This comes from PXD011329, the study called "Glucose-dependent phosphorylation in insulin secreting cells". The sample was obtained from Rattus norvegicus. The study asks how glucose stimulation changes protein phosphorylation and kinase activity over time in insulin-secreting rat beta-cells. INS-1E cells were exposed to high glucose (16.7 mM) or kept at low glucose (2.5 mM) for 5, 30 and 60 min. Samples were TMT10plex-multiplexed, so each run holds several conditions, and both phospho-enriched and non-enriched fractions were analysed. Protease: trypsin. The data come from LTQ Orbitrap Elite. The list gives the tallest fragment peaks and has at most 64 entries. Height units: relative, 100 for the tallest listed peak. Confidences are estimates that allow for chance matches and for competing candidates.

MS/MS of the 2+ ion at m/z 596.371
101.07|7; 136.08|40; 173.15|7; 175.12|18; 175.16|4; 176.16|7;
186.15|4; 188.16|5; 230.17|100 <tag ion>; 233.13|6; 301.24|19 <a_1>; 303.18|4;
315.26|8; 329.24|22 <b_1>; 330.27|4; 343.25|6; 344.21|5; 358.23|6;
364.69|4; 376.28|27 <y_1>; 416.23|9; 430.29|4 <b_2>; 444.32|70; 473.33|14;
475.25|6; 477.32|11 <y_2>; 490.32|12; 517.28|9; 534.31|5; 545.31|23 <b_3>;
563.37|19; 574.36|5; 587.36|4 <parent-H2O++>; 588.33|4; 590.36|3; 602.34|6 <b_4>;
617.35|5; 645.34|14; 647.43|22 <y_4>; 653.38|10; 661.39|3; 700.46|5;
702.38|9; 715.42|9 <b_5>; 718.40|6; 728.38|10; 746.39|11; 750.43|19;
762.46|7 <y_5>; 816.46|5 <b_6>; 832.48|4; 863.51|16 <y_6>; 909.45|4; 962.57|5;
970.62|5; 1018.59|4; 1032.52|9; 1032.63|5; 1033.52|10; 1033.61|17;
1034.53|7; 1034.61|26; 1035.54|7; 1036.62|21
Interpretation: [TMT6plex]-VTDGITK[TMT6plex]
Estimated confidence: 0.99
Formula: C47[13C]8H96N10[15N]2O16 | Explained intensity: 35% | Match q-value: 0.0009 | From protein: Microtubule-associated protein 2 (Map2, P15146) | Species: Rattus norvegicus | Observed mass: 1190.727 Da | Order not fixed by the main ion series: none